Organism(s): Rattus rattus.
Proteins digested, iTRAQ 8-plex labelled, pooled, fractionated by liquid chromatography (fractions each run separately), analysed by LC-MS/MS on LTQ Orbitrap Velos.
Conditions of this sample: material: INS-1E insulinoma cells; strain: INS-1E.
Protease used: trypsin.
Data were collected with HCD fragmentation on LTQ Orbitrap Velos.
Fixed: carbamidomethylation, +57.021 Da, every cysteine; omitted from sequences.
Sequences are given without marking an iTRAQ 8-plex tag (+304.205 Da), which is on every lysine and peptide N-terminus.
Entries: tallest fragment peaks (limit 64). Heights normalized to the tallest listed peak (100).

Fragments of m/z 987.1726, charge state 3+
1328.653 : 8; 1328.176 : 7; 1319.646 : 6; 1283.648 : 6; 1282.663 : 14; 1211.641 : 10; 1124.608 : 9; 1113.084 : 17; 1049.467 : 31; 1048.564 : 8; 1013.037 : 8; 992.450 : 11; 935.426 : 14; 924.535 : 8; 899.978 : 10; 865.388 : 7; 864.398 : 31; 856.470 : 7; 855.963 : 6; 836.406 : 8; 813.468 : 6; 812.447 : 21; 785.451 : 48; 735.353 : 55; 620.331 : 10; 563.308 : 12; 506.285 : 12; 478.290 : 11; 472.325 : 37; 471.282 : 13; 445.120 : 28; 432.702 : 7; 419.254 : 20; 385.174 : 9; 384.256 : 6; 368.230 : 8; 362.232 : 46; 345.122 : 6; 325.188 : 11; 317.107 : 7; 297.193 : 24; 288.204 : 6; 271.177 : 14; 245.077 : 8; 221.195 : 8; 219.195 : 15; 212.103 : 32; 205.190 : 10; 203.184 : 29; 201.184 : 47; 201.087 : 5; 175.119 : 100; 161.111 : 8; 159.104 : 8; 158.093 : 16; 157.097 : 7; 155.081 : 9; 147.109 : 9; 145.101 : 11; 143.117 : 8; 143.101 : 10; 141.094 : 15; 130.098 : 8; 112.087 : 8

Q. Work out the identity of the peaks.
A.
y1 +R: 175.119
y2 +L: 288.204
y4 +AL: 472.325
y7 +PSE: 785.451
y8++ +R: 471.282
y16++: 812.447
y17++ +S: 855.963
y21++: 1013.037
y22++ +A: 1048.564
y23++ +E: 1113.084
b1 +G: 362.232
b2 +G: 419.254
b3 +S: 506.285
b4 +G: 563.308
b5 +G: 620.331
b6 +D: 735.353
b7 +E: 864.398
b8 +A: 935.426
b9 +G: 992.450
b10 +G: 1049.467
y1-NH3: 158.093
y2-NH3: 271.177
y3-NH3: 384.256
y8-NH3: 924.535
y10-NH3: 1124.608
y11-NH3: 1211.641
y12-NH3: 1282.663
b27-NH3++: 1328.176
a3: 478.290
a7: 836.406
internal PG: 155.081
internal EA: 201.087
internal PGG: 212.103
internal DE: 245.077
internal SGGD: 317.107
internal PGGI: 325.188
internal PSEA: 385.174
imm R-NH3: 112.087
y17++ isotope: 856.470
b7 isotope: 865.388
y12-NH3 isotope: 1283.648

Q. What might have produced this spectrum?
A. GGSGGDEAGGISSPGGIASAERPSEALLR [99%]

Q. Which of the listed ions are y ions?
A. y1, y2, y4, y7, y8, y16, y17, y21, y22 and y23.

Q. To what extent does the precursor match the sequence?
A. The error is +0.3 ppm relative to the theoretical m/z of 987.1723.

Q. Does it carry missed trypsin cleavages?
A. None.